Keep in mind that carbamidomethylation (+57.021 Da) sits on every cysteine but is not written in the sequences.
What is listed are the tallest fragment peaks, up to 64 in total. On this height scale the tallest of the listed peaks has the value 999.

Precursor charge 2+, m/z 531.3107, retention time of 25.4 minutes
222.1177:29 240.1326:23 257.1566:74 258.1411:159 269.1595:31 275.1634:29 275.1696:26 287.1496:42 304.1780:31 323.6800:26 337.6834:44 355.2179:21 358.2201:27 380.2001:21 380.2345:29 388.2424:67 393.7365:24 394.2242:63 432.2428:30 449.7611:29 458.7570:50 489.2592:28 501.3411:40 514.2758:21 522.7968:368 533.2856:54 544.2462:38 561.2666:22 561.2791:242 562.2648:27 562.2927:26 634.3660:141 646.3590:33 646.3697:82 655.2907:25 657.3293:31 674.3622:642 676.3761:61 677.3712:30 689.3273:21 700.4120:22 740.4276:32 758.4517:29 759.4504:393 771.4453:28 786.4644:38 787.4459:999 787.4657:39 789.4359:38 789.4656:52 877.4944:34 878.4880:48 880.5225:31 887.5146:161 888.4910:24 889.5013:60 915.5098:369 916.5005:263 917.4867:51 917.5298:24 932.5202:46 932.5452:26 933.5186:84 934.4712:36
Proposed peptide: FRQELLQK, probability 99%
Modifications: none
Elemental formula: C48H80N14O13
Precursor mass error: +3.7 ppm
Backbone bonds with an ion: 6 of 7
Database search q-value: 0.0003
Protein's organism: Candidatus Lokiarchaeum
Residues the ladder does not order: F1-R2
Identified fragments: 275.1696 (y2), 501.3411 (y4), 758.4517 (y6), 304.1780 (b2), 432.2428 (b3), 561.2791 (b4), 674.3622 (b5), 337.6834 (b5^2), 787.4459 (b6), 394.2242 (b6^2), 915.5098 (b7), 258.1411 (y2-NH3), 740.4276 (y6-H2O), 287.1496 (b2-NH3), 544.2462 (b4-NH3), 657.3293 (b5-NH3), 533.2856 (a4), 646.3697 (a5), 759.4504 (a6), 887.5146 (a7), 522.7968 (parent-NH3^2)

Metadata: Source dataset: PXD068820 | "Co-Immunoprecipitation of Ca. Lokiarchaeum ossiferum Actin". The specimen is from Candidatus Lokiarchaeum ossiferum. The proteins were cleaved with trypsin. The instrument used was timsTOF HT.